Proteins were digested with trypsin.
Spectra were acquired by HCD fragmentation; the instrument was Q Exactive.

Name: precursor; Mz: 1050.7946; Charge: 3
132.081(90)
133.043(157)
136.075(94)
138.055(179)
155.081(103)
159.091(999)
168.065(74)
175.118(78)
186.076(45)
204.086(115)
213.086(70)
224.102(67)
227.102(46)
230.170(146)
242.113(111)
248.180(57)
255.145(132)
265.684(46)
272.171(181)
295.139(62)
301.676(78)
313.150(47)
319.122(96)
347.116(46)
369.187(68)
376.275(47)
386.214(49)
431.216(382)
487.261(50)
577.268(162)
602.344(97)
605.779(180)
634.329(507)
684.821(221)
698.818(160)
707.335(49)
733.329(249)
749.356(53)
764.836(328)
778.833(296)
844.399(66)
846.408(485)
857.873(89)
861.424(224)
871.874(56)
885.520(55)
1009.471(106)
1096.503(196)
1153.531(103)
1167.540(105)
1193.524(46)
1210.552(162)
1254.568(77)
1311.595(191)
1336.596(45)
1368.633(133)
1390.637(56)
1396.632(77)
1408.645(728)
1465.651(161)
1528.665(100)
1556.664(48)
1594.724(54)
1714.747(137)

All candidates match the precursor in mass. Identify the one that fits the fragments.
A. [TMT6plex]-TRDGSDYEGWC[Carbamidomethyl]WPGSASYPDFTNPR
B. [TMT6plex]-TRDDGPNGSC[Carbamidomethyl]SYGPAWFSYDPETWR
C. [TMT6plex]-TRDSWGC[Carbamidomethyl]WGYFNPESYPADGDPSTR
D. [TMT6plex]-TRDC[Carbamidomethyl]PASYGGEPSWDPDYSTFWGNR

Select A ([TMT6plex]-TRDGSDYEGWC[Carbamidomethyl]WPGSASYPDFTNPR). Match counts for b and y ions: 27 for A, 3 for B, 3 for C and 3 for D.

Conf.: 99%
Interpreted peaks:
m/z 175.118: y1
m/z 272.171: y2
m/z 386.214: y3
m/z 487.261: y4
m/z 634.329: y5
m/z 749.356: y6
m/z 846.408: y7
m/z 1009.471: y8
m/z 1096.503: y9
m/z 1167.540: y10
m/z 1254.568: y11
m/z 1311.595: y12
m/z 1408.645: y13
m/z 1594.724: y14
m/z 602.344: b3
m/z 301.676: b3²⁺
m/z 861.424: b6
m/z 431.216: b6²⁺
m/z 1153.531: b8
m/z 577.268: b8²⁺
m/z 1210.552: b9
m/z 605.779: b9²⁺
m/z 1396.632: b10
m/z 698.818: b10²⁺
m/z 1556.664: b11
m/z 778.833: b11²⁺
m/z 871.874: b12²⁺
m/z 255.145: y2-NH3
m/z 369.187: y3-NH3
m/z 1390.637: y13-H2O
m/z 844.399: b6-NH3
m/z 1193.524: b9-NH3
m/z 1368.633: a10
m/z 1528.665: a11
m/z 155.081: internal PG
m/z 213.086: internal PD
m/z 224.102: internal PGS-H2O
m/z 242.113: internal PGS
m/z 295.139: internal TNP-H2O
m/z 313.150: internal TNP
m/z 319.122: internal WC[Carbamidomethyl]-CO
m/z 347.116: internal WC[Carbamidomethyl]
m/z 133.043: C(cam) immonium
m/z 136.075: Y immonium
m/z 159.091: W immonium
m/z 230.170: tag ion